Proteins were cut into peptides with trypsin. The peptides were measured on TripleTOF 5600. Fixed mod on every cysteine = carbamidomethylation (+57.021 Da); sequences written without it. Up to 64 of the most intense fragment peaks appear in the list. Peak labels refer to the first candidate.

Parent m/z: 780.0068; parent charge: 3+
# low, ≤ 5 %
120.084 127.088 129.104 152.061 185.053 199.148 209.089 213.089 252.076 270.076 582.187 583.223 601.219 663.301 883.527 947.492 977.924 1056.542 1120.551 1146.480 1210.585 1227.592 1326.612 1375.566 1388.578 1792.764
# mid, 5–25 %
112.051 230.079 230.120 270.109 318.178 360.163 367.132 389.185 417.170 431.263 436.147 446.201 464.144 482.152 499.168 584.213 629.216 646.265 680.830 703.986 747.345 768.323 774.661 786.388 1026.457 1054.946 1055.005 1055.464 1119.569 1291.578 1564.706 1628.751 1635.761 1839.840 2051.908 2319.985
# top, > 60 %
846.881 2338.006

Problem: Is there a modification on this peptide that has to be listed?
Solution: Yes. Modification(s): oxidation on M18.

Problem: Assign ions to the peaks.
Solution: y3 +GNK 318.178 | y4 +L 431.263 | y8 947.492 | y10 +GD 1119.569 | y14^2 747.345 | y15 +A 1564.706 | y16 +A 1635.761 | y17^2 +G 846.881 | y18 +F 1839.840 | y19^2 +D 977.924 | y20 +P 2051.908 | y20^2 1026.457 | b2 +DN 230.079 | y1-18 129.104 | b3-17 270.076 | b4-17 367.132 | b5-17 482.152 | b6-17 629.216 | p 2338.006 | int(GPD) 270.109

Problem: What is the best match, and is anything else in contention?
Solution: DNGPDFGAASDGDGDRNM(+15.99)VLGNK
ID confidence: very high

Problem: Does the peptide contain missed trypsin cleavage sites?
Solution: 1 found, after R16.